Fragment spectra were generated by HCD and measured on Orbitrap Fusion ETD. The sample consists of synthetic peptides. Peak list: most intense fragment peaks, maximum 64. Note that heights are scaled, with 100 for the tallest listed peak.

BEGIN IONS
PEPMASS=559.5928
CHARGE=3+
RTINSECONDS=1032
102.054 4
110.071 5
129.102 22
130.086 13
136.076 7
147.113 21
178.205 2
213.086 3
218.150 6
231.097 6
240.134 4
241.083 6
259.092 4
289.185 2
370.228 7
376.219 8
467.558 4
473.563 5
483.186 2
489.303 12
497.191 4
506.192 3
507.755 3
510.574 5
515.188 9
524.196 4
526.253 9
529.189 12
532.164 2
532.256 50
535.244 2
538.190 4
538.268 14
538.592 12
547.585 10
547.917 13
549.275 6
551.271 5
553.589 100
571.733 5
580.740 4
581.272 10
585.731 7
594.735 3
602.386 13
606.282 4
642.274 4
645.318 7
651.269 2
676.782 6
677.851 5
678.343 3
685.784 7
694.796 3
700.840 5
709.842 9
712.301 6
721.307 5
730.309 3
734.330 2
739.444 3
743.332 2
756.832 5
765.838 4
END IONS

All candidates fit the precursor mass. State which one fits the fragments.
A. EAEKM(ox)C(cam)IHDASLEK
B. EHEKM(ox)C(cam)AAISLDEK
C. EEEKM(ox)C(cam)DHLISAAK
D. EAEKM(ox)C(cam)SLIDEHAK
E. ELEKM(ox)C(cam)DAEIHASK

C. Tally of matched b and y ions: 2 for A, 2 for B, 19 for C, 4 for D and 3 for E.

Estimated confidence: firm
Ions assigned: 102.054 is a1; 110.071 is imm H; 129.102 is y1-H2O; 130.086 is y1-NH3; 147.113 is y1; 218.150 is y2; 231.097 is a2; 241.083 is b2-H2O; 259.092 is b2; 289.185 is y3; 370.228 is y7²⁺; 376.219 is y4; 473.563 is y12³⁺; 489.303 is y5; 507.755 is y9²⁺; 529.189 is b8-H2O²⁺; 538.190 is b8²⁺; 549.275 is y10-CH4SO²⁺; 553.589 is p-H2O³⁺; 581.272 is y10²⁺; 585.731 is b9-H2O²⁺; 594.735 is b9²⁺; 602.386 is y6; 642.274 is b10-H2O²⁺; 645.318 is y11²⁺; 651.269 is b10²⁺; 677.851 is y12-CH4SO²⁺; 678.343 is y12-CH4SO²⁺ 13C; 685.784 is b11-H2O²⁺; 694.796 is b11²⁺; 700.840 is y12-H2O²⁺; 709.842 is y12²⁺; 721.307 is b12-H2O²⁺; 730.309 is b12²⁺; 739.444 is y7; 756.832 is b13-H2O²⁺; 765.838 is b13²⁺